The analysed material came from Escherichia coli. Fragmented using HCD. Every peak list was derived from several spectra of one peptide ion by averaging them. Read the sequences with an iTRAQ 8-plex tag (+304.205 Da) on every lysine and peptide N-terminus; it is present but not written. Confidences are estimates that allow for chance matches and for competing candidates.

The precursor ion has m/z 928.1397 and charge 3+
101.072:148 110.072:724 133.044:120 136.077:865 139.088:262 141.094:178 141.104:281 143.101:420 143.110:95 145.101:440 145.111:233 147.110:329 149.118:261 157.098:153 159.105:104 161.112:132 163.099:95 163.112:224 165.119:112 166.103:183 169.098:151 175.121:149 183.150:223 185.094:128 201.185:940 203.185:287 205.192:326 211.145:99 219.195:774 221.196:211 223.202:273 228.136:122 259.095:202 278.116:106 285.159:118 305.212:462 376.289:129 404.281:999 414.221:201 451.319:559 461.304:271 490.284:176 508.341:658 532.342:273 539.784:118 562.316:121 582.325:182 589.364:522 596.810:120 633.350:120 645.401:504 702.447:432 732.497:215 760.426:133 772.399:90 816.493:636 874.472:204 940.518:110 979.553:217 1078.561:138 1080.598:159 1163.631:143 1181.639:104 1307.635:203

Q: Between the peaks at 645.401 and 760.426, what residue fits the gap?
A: A difference of 115.025 is observed; it matches aspartate (D), residue mass 115.027.

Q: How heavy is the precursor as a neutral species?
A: 2781.397 Da [(m/z − 1.00728) × 3].

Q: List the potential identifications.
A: VGAGINYTTFFDNGFNDHGK
Chance of being right: 99%

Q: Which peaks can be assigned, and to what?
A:
mz,ion
110.072,Imm-H
136.077,Imm-Y
228.136,internal IN
278.116,internal NY
285.159,internal GIN
305.212,tag ion
376.289,a1
404.281,b1
451.319,y1
461.304,b2
508.341,y2
532.342,b3
539.784,y7++
589.364,b4
596.810,y8++
645.401,y3
702.447,b5
760.426,y4
816.493,b6
874.472,y5
979.553,b7
1078.561,y7
1080.598,b8
1163.631,b9-H2O
1181.639,b9
1307.635,y9